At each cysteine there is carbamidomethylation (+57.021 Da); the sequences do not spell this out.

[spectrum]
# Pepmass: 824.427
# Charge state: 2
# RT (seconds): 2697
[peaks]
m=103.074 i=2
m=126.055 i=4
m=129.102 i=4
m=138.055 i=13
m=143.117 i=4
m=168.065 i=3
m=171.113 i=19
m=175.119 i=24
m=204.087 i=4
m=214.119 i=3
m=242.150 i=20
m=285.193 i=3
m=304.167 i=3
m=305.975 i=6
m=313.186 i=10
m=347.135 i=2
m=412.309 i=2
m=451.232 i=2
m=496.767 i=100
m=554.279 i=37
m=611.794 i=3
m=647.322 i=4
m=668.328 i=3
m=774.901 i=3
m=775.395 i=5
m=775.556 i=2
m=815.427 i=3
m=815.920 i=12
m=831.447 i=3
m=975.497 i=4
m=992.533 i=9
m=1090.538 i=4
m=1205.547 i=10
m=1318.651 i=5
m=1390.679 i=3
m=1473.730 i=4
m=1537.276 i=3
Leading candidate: VAAALDDGSALGRFER
Estimated confidence: 99%
Modifications: none | Formula: C70H114N22O24 | Monoisotopic mass: 1646.8376 Da | Backbone bonds with an ion: 9 of 15 | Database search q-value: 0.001 | Protein's organism: Homo sapiens | Order taken from the database: G8-R13, F14-E15
Labelled peaks:
496.767  y9^2
554.279  y10^2
175.119  y1
242.150  b3
171.113  b2
815.920  prec-17^2
1205.547  y11-17
313.186  b4
992.533  y9
1318.651  y12-17
647.322  y5-17
143.117  a2
975.497  y9-17
1473.730  b15
1090.538  y10-17
285.193  a4
815.427  prec-18^2
611.794  y11^2
774.901  y15^2
214.119  internal AAA
831.447  y7-17
668.328  y12^2
451.232  y3

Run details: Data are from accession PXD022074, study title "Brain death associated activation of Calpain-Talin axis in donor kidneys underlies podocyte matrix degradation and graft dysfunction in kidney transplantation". Species: Homo sapiens. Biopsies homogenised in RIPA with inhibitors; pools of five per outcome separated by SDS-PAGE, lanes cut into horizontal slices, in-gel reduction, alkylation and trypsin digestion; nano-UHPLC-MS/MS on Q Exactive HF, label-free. Sample conditions: run type: fraction series; material: kidney cortex biopsy, pooled; fraction: gel slice 13. Proteins were cut into peptides with trypsin. Spectra from Q Exactive HF.